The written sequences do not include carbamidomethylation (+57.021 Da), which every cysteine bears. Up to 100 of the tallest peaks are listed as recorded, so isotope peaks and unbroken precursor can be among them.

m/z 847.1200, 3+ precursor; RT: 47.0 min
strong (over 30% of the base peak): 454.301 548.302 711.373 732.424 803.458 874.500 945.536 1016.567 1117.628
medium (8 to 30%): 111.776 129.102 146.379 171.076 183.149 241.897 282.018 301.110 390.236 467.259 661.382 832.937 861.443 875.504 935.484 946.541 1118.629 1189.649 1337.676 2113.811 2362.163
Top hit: KKVEHEISEGNVATAAAAALASAATK as its M+1 isotope (confidence 90%)
Modified residues: none | Formula: C108H184N32O38 | Cleavages seen: 10 of 25 | Taxon: Homo sapiens | Precursor neutral mass: 2538.338 Da (M+1 peak) | Residues the ladder does not order: V3-A13, A21-S22, A23-K26
Peak assignments: {"129.102": "b2^2", "390.236": "y4", "467.259": "b8-H2O^2", "548.302": "y6", "661.382": "y7", "711.373": "b13^2", "732.424": "y8", "803.458": "y9", "832.937": "b16^2", "874.500": "y10", "875.504": "y10+i", "945.536": "y11", "946.541": "y11+i", "1016.567": "y12", "1117.628": "y13", "1118.629": "y13+i"}

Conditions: Sample: Homo sapiens. Proteins were digested with trypsin. The technique used to fragment the peptides was HCD.